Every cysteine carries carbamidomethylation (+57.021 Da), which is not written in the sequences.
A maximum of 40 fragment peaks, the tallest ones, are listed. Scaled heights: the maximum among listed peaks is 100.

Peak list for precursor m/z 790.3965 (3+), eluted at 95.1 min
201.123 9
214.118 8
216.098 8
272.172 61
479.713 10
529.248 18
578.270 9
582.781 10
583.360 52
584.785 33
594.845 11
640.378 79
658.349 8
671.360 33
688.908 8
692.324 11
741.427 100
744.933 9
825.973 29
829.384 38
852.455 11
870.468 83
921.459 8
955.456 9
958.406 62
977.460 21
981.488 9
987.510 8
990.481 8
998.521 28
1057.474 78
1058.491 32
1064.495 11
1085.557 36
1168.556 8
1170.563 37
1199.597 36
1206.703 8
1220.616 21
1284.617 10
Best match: ASAM[Oxidation]MHALEVLNSQETGPTLPR, probability 60% or ASAMM[Oxidation]HALEVLNSQETGPTLPR, probability 40%
Same sequence; the site is what is uncertain.
Protein: Protein enabled homolog (ENAH, Q8N8S7)
Position in protein: 101-122
Protein's organism: Homo sapiens
Neutral mass: 2368.168 Da
Fragment annotation for the leading candidate:
216.098  int SQ
272.172  y2
479.713  b9++
529.248  b10++
583.360  y5
640.378  y6
741.427  y7
829.384  b8
852.455  y8-H2O
870.468  y8
958.406  b9
981.488  y9-NH3
998.521  y9
1057.474  b10
1085.557  y10
1170.563  b11
1199.597  y11
1220.616  b12-CH4SO
1284.617  b12

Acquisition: Sample organism: Homo sapiens. Experimental condition: run type: fraction series; material: cell lysate tryptic digest; method: 2D SCX-RP UHPLC-MS/MS, long gradients; fraction: SCX 100 mM salt step. How were the ions fragmented? By HCD.